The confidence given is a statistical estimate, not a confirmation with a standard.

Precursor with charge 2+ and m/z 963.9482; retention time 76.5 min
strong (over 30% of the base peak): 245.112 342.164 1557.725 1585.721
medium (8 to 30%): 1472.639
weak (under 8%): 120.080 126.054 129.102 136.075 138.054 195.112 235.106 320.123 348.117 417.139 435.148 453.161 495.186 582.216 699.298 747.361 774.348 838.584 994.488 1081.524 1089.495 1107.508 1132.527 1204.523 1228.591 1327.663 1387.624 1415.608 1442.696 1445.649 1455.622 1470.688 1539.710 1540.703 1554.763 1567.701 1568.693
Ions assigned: y(2) (245.11), y(3) (342.16), y(9) (994.49), y(10) (1081.52), y(11) (1228.59), y(12) (1327.66), b(4) (453.16), b(6) (699.30), b(9) (1089.50), b(10) (1204.52), b(12) (1415.61), b(13) (1472.64), b(14) (1585.72), b(3)-H2O (348.12), b(4)-H2O (435.15), b(5)-H2O (582.22), b(13)-NH3 (1455.62), b(14)-H2O (1567.70), b(14)-NH3 (1568.69), a(12) (1387.62), a(14) (1557.73), int PP (195.11), int SF (235.11), immonium F (120.08), immonium Y (136.08)
Call: DSYSFVFSRDPNGLPPE 99%
Mods: none
Chemical formula: C87H123N21O29
Precursor error: +1.2 ppm
Bond coverage: 11 of 16
Order not shown by the fragments: D1-S4, P11-N12, P16-E17

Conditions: The sample originates from Homo sapiens. Keep in mind that nobody digested this sample with a protease before measuring it. Instrument: LTQ Orbitrap; fragmentation: HCD.